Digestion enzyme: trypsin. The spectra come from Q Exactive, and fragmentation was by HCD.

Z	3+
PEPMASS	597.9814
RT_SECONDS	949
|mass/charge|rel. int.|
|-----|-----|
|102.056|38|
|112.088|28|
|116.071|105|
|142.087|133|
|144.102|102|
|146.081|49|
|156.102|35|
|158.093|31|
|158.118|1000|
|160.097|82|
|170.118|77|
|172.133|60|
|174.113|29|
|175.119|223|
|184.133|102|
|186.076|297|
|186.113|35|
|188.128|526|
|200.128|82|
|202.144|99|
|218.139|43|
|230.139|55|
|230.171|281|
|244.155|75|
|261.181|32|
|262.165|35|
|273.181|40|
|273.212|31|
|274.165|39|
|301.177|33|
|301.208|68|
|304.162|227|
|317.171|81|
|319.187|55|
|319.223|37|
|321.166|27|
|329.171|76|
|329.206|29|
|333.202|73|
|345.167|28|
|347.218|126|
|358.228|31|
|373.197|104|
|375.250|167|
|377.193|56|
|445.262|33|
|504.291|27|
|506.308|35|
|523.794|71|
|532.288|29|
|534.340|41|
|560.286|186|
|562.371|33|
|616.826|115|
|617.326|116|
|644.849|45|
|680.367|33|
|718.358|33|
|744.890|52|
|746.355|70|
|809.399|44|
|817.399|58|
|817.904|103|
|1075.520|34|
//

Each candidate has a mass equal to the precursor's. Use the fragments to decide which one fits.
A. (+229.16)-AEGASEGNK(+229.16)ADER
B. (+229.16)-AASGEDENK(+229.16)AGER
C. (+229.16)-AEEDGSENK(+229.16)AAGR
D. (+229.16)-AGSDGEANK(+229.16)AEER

Option D. Matching the b and y ions to the spectrum gives 6 for A, 6 for B, 5 for C and 12 for D.

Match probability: 99%
Ions assigned: immonium E 102.06; immonium R-NH3 112.09; y1-NH3 158.09; y1 175.12; intact tag 230.17; a1 273.21; b1 301.21; y2 304.16; b2 358.23; b3 445.26; y7^2 523.79; b4 560.29; y9^2 616.83; y9^2 M+1 617.33; b9^2 644.85; b10^2 680.37; a6 718.36; b11^2 744.89; b6 746.36